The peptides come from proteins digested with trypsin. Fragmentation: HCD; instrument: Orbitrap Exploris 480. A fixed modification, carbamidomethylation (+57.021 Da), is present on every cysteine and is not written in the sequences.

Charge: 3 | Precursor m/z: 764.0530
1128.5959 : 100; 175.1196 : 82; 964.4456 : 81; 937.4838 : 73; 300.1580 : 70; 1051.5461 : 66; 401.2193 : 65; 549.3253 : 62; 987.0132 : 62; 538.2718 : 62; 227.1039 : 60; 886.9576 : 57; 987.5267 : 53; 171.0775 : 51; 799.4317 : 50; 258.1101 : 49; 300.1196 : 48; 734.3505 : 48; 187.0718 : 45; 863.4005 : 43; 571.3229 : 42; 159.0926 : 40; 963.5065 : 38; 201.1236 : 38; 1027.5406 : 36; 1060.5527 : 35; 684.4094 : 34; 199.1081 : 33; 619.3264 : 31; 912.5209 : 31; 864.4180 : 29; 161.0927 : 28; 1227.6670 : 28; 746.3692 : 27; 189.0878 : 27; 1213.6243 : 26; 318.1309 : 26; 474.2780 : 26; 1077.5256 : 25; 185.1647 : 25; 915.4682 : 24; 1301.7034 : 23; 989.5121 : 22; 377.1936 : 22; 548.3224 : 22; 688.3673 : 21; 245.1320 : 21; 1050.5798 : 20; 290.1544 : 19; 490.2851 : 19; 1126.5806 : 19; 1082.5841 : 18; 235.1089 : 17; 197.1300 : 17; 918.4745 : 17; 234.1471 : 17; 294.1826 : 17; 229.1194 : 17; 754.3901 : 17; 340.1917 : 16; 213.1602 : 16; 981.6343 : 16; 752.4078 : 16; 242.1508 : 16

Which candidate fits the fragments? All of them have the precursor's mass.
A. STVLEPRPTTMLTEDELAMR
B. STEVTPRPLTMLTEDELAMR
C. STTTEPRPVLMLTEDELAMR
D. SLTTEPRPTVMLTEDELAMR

Choice B (STEVTPRPLTMLTEDELAMR). Match counts for b and y ions: 12 for A, 16 for B, 12 for C and 11 for D.

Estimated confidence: 0.99
Peaks accounted for: 175.1196 = y1+; 377.1936 = y3+; 490.2851 = y4+; 619.3264 = y5+; 734.3505 = y6+; 863.4005 = y7+; 964.4456 = y8+; 1077.5256 = y9+; 886.9576 = y15++; 937.4838 = y16++; 987.0132 = y17++; 1051.5461 = y18++; 189.0878 = b2+; 318.1309 = b3+; 1082.5841 = b10+; 1213.6243 = b11+; 171.0775 = b2-H2O+; 300.1196 = b3-H2O+; 161.0927 = a2+